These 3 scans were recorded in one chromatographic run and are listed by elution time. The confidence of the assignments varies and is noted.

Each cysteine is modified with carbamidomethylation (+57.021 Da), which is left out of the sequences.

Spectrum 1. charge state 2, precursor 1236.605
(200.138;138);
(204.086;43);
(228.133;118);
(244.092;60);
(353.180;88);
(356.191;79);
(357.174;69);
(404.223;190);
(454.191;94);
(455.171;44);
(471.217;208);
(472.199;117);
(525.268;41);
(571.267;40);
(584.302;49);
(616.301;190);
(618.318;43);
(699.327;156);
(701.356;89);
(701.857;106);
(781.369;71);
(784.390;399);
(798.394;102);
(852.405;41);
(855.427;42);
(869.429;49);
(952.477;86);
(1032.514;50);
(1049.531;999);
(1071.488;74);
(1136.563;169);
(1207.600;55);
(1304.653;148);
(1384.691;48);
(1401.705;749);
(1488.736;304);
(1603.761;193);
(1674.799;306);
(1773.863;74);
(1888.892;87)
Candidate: unidentified

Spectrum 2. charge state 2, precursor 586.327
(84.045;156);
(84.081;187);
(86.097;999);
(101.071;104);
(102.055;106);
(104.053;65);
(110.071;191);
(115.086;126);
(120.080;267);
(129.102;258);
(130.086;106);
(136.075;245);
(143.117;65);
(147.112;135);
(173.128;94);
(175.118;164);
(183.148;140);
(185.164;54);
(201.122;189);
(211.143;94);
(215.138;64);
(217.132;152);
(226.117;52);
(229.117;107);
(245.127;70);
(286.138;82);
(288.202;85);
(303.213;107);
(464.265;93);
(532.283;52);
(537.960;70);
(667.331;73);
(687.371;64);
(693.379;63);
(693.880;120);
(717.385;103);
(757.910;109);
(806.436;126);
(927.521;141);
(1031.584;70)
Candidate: PFPIIADDKR
Confidence in the match: moderate
Runners-up: none
Fragment ions:
  84.081 imm K-NH3
  86.097 imm L/I
  120.080 imm F
  175.118 y1
  217.132 a2
  245.127 b2
  303.213 y2
  464.265 y8²⁺
  717.385 y6
  927.521 y8

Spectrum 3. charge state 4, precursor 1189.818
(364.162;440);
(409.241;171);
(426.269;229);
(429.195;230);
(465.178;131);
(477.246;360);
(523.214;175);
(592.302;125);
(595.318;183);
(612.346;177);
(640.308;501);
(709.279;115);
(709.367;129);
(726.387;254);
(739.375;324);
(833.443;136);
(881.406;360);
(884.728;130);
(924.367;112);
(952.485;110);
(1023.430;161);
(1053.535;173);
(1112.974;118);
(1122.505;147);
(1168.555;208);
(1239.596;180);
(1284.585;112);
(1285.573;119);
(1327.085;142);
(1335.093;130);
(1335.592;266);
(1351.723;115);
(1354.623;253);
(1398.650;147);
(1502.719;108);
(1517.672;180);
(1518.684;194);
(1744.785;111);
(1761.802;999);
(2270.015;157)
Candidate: QLALWNPSNMEEAITVHEMDTSNGVLLPFYDADTNVVYLCGK via the M+1 peak
Confidence in the match: strong
Runners-up: none
Fragment ions:
  364.162 y3
  409.241 b4-NH3
  426.269 b4
  477.246 y4
  523.214 internal PFYD
  595.318 b5-NH3
  612.346 b5
  640.308 y5
  709.279 internal PFYDAD
  709.367 b6-NH3
  726.387 b6
  739.375 y6
  881.406 y15²⁺
  952.485 y8
  1053.535 y9
  1168.555 y10
  1239.596 y11
  1284.585 b11
  1335.093 b24²⁺
  1335.592 b24²⁺+i
  1354.623 y12
  1517.672 y13
  1518.684 y13+i
  1744.785 y15-NH3
  1761.802 y15

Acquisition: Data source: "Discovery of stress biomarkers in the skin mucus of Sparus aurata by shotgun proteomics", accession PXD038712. The sample under study is from Sparus aurata. The sample: material: skin mucus; treatment: hypoxia. The protein sample was treated with trypsin for digestion. Source instrument: Q Exactive.